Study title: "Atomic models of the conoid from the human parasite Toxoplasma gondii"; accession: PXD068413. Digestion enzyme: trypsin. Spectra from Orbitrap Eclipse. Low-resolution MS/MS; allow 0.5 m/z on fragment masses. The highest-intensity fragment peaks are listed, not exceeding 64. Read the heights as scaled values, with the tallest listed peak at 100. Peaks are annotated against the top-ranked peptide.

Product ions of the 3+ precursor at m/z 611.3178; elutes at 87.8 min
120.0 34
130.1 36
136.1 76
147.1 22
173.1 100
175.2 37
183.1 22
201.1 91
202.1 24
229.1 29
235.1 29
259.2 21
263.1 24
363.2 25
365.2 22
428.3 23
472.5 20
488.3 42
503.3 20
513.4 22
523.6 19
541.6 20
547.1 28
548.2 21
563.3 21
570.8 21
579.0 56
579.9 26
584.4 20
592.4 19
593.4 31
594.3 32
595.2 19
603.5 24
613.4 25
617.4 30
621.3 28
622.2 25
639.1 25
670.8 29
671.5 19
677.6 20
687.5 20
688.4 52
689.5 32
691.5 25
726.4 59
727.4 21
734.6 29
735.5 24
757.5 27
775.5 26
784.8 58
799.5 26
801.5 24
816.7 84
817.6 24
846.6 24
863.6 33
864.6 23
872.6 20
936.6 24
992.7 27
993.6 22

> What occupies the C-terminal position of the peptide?
That is arginine (R).

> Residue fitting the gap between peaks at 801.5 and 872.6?
The spacing comes out at 71.1. That corresponds to alanine (A), residue mass 71.0.

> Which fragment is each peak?
y1 (175.2) | y4 (488.3) | y5 (617.4) | y6 (688.4) | y7 (801.5) | y8 (872.6) | y10^2 (579.0) | y12^2 (670.8) | y14^2 (816.7) | b2 (201.1) | b5 (563.3) | b2-H2O (183.1) | a2 (173.1) | imm Y (136.1)

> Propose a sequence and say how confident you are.
SLYQALHM[+15.9949]ALAEELAR (prob. 0.99)

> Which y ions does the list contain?
y1, y4, y5, y6, y7, y8, y10, y12 and y14.

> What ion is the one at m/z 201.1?
The peak at m/z 201.1 is assigned to b2, which represents the first 2 residues (SL), charge 1+.